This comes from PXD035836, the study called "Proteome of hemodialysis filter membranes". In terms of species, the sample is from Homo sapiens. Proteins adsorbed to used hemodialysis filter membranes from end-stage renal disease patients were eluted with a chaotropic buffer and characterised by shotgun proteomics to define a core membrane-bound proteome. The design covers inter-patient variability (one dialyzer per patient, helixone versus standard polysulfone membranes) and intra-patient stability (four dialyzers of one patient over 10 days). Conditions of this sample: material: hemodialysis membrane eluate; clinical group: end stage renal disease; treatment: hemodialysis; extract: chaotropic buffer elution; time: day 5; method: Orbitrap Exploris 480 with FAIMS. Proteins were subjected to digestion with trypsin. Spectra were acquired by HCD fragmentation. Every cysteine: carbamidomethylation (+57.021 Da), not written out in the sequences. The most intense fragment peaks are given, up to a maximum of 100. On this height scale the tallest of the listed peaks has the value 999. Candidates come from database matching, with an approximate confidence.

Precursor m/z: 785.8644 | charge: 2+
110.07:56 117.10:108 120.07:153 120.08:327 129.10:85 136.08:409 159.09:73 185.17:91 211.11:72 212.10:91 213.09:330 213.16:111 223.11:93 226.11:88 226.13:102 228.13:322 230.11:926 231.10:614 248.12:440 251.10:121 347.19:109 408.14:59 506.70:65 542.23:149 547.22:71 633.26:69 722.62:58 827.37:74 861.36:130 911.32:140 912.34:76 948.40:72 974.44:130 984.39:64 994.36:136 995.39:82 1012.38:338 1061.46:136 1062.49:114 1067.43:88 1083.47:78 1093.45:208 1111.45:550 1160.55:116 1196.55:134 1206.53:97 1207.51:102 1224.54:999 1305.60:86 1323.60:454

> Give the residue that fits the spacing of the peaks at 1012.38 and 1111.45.
They sit 99.07 apart, and that matches valine (V) (residue mass 99.07).

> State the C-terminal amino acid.
T (threonine).

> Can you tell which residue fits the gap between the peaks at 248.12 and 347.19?
The gap is 99.07, which matches valine (V), residue mass 99.07.

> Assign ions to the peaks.
120.07 [y1]; 248.12 [y2]; 347.19 [y3]; 251.10 [b2]; 911.32 [b7]; 1012.38 [b8]; 506.70 [b8++]; 1111.45 [b9]; 1224.54 [b10]; 1323.60 [b11]; 230.11 [y2-H2O]; 231.10 [y2-NH3]; 994.36 [b8-H2O]; 1093.45 [b9-H2O]; 547.22 [b9-H2O++]; 1206.53 [b10-H2O]; 1305.60 [b11-H2O]; 223.11 [a2]; 984.39 [a8]; 185.17 [int VL-CO]; 213.16 [int VL]; 228.13 [int VQ]; 110.07 [Imm-H]; 120.08 [Imm-F]; 136.08 [Imm-Y]

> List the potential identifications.
YSFCTDHTVLVQT (99%)

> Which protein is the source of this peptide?
Fibronectin (FN1, P02751), residues 398 to 410.